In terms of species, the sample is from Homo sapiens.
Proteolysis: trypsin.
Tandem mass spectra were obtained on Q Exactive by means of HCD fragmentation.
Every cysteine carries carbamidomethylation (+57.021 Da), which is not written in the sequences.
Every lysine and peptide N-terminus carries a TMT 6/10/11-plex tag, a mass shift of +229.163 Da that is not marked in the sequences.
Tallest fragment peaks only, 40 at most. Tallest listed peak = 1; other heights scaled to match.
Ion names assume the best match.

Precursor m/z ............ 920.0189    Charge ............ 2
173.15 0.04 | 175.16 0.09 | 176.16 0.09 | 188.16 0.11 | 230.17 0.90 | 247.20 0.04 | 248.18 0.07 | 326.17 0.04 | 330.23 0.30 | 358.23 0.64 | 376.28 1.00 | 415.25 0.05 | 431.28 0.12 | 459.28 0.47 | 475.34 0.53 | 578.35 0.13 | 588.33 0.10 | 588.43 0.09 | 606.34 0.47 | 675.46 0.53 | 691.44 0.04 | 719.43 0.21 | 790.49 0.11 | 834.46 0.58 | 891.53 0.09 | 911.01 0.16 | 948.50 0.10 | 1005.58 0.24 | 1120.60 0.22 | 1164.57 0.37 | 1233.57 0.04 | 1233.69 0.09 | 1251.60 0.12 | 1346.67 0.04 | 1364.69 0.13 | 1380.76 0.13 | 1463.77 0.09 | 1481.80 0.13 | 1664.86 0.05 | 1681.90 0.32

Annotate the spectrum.
* 230.17 = tag ion
* 330.23 = a1
* 358.23 = b1
* 376.28 = y1
* 431.28 = a2
* 459.28 = b2
* 475.34 = y2
* 578.35 = a3
* 588.33 = b3-H2O
* 588.43 = y3
* 606.34 = b3
* 675.46 = y4
* 691.44 = a4
* 719.43 = b4
* 790.49 = y5
* 834.46 = b5
* 891.53 = y6
* 911.01 = precursor-H2O++
* 948.50 = b6
* 1005.58 = y7
* 1120.60 = y8
* 1164.57 = b8
* 1233.69 = y9
* 1251.60 = b9
* 1346.67 = b10-H2O
* 1364.69 = b10
* 1380.76 = y10
* 1463.77 = b11
* 1481.80 = y11

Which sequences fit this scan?
QTFIDNTDSIVK
Reliability: 99%

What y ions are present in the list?
y1, y2, y3, y4, y5, y6, y7, y8, y9, y10 and y11.

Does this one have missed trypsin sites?
No.

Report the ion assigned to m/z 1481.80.
The peak at m/z 1481.80 is the ion y11, which here means the last 11 residues (TFIDNTDSIVK), charge 1+.

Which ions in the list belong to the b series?
b1, b2, b3, b4, b5, b6, b8, b9, b10 and b11.